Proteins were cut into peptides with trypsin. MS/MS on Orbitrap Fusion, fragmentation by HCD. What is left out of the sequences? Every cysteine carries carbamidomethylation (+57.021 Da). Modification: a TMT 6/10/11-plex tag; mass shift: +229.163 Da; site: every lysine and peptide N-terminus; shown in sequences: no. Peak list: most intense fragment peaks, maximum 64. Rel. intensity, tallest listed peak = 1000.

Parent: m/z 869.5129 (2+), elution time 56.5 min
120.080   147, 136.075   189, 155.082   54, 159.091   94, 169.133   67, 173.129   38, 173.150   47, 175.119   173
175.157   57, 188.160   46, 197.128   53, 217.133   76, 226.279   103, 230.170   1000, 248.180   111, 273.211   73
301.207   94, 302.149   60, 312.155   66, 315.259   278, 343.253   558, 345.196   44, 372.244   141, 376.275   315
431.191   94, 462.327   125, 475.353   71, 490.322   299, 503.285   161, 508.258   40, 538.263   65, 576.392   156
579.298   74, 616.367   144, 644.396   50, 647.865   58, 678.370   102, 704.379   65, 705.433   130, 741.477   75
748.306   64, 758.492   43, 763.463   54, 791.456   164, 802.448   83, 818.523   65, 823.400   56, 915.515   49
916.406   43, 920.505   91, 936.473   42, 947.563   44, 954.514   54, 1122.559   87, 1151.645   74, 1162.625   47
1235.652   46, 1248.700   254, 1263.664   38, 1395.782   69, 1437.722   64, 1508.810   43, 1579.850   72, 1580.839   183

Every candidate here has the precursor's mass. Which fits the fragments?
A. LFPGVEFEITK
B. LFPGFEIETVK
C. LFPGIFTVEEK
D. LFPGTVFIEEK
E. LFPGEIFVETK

Option B, LFPGFEIETVK. Matched b and y fragment ions: 7 for A, 15 for B, 7 for C, 7 for D and 8 for E.

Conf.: 99%
Interpreted peaks: 120.080 imm(F), 155.082 int(PG), 230.170 tag ion, 302.149 int(FPG), 315.259 a1, 343.253 b1, 376.275 y1, 431.191 int(PGFE), 462.327 a2, 490.322 b2, 576.392 y3, 644.396 b4, 705.433 y4, 791.456 b5, 818.523 y5, 920.505 b6, 947.563 y6, 1151.645 y8, 1162.625 b8, 1248.700 y9, 1263.664 b9, 1395.782 y10